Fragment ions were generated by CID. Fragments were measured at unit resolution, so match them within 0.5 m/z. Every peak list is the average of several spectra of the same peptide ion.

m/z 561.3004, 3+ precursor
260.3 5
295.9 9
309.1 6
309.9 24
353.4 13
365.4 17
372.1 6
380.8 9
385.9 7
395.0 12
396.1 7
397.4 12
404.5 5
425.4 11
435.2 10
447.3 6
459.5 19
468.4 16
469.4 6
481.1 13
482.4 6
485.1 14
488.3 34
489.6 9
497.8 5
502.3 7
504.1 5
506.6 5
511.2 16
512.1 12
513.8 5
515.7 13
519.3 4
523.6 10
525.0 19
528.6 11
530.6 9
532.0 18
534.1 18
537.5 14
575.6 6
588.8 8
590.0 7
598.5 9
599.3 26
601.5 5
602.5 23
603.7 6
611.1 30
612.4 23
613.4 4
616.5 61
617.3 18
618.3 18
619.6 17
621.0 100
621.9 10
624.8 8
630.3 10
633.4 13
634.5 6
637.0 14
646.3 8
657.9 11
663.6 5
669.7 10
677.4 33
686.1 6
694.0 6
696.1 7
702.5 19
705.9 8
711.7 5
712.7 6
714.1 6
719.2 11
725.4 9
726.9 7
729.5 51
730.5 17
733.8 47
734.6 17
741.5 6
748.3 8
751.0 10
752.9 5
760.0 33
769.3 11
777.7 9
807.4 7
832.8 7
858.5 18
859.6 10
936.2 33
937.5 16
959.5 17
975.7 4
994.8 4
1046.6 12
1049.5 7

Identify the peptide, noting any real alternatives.
QSLIGHSTEIQNNLK
Conf.: high

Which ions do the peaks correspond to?
260.3 (y2), 488.3 (y4), 616.5 (y5), 729.5 (y6), 365.4 (y6^2), 858.5 (y7), 959.5 (y8), 1046.6 (y9), 621.0 (y11^2), 677.4 (y12^2), 733.8 (y13^2), 777.7 (y14^2), 534.1 (b10^2), 599.3 (y5-17), 353.4 (b7-18^2), 807.4 (b8-17), 468.4 (b9-18^2), 525.0 (b10-18^2), 730.5 (y6 13C), 859.6 (y7 13C)

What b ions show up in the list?
b10.